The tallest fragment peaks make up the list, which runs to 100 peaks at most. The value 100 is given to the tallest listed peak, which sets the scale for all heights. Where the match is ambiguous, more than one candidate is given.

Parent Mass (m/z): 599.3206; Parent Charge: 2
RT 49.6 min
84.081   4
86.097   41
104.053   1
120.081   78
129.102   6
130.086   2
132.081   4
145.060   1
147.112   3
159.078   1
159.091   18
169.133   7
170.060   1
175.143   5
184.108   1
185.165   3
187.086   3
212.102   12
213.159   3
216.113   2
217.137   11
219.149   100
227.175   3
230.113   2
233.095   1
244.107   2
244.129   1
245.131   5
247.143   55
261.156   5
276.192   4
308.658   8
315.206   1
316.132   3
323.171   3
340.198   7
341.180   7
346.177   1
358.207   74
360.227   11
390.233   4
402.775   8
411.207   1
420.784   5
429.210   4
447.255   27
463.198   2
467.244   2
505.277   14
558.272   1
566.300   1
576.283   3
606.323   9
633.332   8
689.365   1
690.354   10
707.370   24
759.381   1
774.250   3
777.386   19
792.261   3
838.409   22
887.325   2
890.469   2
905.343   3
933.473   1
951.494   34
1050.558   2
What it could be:
  FVLMTTFPNK - 99%
Chemical formula: C57H88N12O14S | Theoretical neutral mass: 1196.6264 Da | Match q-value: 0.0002 | Precursor neutral mass: 1196.627 Da
Peaks accounted for:
mz,ion
84.081,imm. K-NH3
86.097,imm. L/I
104.053,imm. M
120.081,imm. F
129.102,y1-H2O
130.086,y1-NH3
147.112,y1
184.108,internal PN-CO
185.165,internal VL-CO
212.102,internal PN
213.159,internal VL
217.137,internal LM-CO
219.149,a2
233.095,internal MT
244.129,y2-NH3
245.131,internal LM
247.143,b2
261.156,y2
340.198,y3-H2O
341.180,y3-NH3
346.177,internal LMT
358.207,y3
360.227,b3
467.244,y8-H2O^2
505.277,y4
606.323,y5
689.365,y6-H2O
707.370,y6
838.409,y7
951.494,y8
1050.558,y9

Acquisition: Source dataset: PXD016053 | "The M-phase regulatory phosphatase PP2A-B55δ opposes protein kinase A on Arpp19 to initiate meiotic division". The sample derives from Xenopus laevis. The protein sample was treated with trypsin for digestion. Which instrument? Q Exactive Plus.